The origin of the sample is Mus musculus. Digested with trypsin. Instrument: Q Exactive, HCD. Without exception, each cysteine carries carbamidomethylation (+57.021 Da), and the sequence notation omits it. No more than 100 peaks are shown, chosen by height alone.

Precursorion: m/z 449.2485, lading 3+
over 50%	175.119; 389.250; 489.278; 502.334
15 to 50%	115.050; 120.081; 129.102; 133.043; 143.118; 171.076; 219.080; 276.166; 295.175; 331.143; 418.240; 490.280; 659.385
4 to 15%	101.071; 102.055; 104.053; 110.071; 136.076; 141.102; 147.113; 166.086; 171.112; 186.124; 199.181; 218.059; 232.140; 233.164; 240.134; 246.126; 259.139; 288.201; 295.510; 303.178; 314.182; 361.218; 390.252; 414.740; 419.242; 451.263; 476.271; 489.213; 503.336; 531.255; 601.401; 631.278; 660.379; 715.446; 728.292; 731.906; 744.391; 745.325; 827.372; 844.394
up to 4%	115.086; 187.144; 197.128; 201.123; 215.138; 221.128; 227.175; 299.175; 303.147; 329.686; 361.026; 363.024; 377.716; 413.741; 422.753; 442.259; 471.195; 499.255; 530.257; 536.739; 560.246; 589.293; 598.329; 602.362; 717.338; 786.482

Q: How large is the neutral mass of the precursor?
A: Subtract 1.00728 from the m/z and multiply the result by 3: 1344.724 Da.

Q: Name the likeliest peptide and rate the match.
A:
#1 DMK(gg)AANVLITR | 0.99

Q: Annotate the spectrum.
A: imm M at 104.053, y1+ at 175.119, y3-H2O++ at 186.124, a2+ at 219.080, y2-NH3+ at 259.139, y2+ at 276.166, y3+ at 389.250, y3+ M+1 at 390.252, b3-H2O+ at 471.195, b3+ at 489.213, y4+ at 502.334, y4+ M+1 at 503.336, b4+ at 560.246, y5+ at 601.401, b5+ at 631.278, y6+ at 715.446, a6+ at 717.338, b6+ at 745.325, y7+ at 786.482, b7-NH3+ at 827.372, b7+ at 844.394

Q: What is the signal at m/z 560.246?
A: The ion at m/z 560.246 is b4+, corresponding to the first 4 residues (DMKA), charge 1+.

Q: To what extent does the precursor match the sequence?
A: We calculate m/z 449.2467, so the error is +3.9 ppm.